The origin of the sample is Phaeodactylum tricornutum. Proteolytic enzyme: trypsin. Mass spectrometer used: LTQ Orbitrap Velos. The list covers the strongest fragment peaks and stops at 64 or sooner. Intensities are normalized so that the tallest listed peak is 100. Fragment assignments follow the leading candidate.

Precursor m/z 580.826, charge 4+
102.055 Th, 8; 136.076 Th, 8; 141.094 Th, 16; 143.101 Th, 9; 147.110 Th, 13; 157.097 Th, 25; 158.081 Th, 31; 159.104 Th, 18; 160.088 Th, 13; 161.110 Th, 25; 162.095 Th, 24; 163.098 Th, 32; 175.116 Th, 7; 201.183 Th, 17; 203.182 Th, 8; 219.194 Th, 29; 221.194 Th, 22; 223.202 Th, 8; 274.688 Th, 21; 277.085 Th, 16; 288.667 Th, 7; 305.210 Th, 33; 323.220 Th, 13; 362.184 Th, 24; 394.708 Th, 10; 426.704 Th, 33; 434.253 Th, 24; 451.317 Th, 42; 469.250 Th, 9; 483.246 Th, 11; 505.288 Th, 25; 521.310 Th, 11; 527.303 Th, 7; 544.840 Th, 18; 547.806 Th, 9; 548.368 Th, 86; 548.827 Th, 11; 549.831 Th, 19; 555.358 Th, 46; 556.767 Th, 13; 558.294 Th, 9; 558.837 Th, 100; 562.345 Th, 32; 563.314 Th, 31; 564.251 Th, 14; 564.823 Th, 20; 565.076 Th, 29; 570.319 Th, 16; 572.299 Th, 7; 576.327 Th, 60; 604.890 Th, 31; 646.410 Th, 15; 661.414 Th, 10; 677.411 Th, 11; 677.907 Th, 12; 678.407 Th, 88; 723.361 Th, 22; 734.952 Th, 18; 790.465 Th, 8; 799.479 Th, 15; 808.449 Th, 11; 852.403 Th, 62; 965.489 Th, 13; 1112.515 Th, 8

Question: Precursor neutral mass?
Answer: It comes to 2319.275 Da, via (m/z − 1.00728) × 4.

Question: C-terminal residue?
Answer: Lysine, i.e. K.

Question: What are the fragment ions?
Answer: {"y6++": 678.407, "y2": 548.368, "b5": 852.403, "b3": 576.327, "y4++": 555.358, "y1": 451.317, "tag ion": 305.210, "internal-K[iTRAQ8plex]E": 562.345, "y5++": 604.890, "b2": 505.288, "b1": 434.253, "b4": 723.361, "y2++": 274.688, "y7++": 734.952, "internal-M[Oxidation]E": 277.085, "y6-CH4SO++": 646.410, "y8++": 799.479, "b6": 965.489, "internal-M[Oxidation]VK[iTRAQ8plex]E": 808.449, "y3": 677.411, "internal-VK[iTRAQ8plex]E": 661.414, "immonium E": 102.055, "b7": 1112.515, "y8-H2O++": 790.465}

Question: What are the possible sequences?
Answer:
- [iTRAQ8plex]-EAAM[Oxidation]EIM[Oxidation]VK[iTRAQ8plex]EPK[iTRAQ8plex] (prob. 99%)

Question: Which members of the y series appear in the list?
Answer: y1, y2, y3, y4, y5, y6, y7 and y8.

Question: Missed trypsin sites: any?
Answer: 1 missed, following K9.